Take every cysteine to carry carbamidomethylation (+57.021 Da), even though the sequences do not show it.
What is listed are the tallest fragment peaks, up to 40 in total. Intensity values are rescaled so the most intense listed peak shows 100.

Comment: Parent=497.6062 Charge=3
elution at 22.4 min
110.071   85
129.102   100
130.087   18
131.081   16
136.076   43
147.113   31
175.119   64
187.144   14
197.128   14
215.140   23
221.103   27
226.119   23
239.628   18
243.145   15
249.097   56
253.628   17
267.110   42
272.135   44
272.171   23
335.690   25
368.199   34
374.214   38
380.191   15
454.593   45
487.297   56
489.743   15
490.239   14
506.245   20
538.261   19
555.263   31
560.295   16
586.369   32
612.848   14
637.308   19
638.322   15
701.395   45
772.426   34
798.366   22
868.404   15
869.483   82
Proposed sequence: EHINKPADVIQAR
Confidence: 0.99
Close rivals: none close
PTMs: none; Theoretical neutral mass: 1489.8001 Da; Mass error: -2.2 ppm; Share of listed intensity explained: 49%; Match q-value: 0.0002; From protein: DnaJ homolog subfamily C member 16 (Dnajc16, Q80TN4); Protein positions: 329-341; Neutral mass: 1489.797 Da; Residues whose order the peaks leave open: N4-K5, Q11-A12
Labelled peaks: 110.071 = immonium H, 175.119 = y(1), 243.145 = int(NK), 249.097 = b(2)-18, 267.110 = b(2), 374.214 = y(3), 380.191 = b(3), 454.593 = y(12)(3+), 487.297 = y(4), 586.369 = y(5), 612.848 = y(11)(2+), 701.395 = y(6), 772.426 = y(7), 869.483 = y(8)

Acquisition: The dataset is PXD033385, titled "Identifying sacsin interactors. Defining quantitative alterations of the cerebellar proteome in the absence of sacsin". The study covers Homo sapiens and Mus musculus. Sample details: strain: C57BL/6; material: cerebellum; genotype: wild type; extract: whole tissue lysate (8 M urea); method: Orbitrap Exploris 480. Peptides were generated by digestion with trypsin. The fragmentation method was HCD.